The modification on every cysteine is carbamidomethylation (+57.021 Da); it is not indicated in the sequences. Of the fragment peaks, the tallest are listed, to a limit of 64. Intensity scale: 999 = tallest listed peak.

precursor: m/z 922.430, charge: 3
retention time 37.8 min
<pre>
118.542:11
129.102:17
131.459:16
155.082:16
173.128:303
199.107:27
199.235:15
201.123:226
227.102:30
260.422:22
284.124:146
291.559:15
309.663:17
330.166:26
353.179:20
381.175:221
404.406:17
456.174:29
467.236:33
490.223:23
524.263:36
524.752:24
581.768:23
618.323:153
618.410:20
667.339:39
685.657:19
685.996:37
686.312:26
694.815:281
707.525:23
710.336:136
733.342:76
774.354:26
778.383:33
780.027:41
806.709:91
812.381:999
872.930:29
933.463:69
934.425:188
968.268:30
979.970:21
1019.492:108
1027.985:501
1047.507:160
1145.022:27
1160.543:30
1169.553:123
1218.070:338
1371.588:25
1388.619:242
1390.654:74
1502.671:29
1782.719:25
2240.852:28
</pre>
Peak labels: 618.323 (y5); 309.663 (y5²⁺); 733.342 (y6); 933.463 (y8); 467.236 (y8²⁺); 524.752 (y9²⁺); 581.768 (y10²⁺); 1388.619 (y12); 694.815 (y12²⁺); 1027.985 (y19²⁺); 1169.553 (y22²⁺); 1218.070 (y23²⁺); 812.381 (y23³⁺); 201.123 (b2); 330.166 (b3); 524.263 (b5); 710.336 (b7); 129.102 (y1-H2O); 1371.588 (y12-NH3); 686.312 (y12-NH3²⁺); 1160.543 (y22-H2O²⁺); 173.128 (a2); 155.082 (internal PG); 199.107 (internal EP-CO); 227.102 (internal EP); 284.124 (internal PGE); 381.175 (internal EPPG); 456.174 (internal PEND)
Potential peptides:
- SLEPPGEPGPSTNIPENDTVDGREEK with an M+1 precursor (90%)
Modifications: none; Protein: Protein TFG (TFG, Q92734); Location: 122-147; Organism: Homo sapiens; Residues the ladder does not order: S1-L2, G6-E7, P8-I14, P15-E16, T19-V20, G22-K26

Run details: The biological material was derived from Homo sapiens. How were the ions fragmented? By HCD.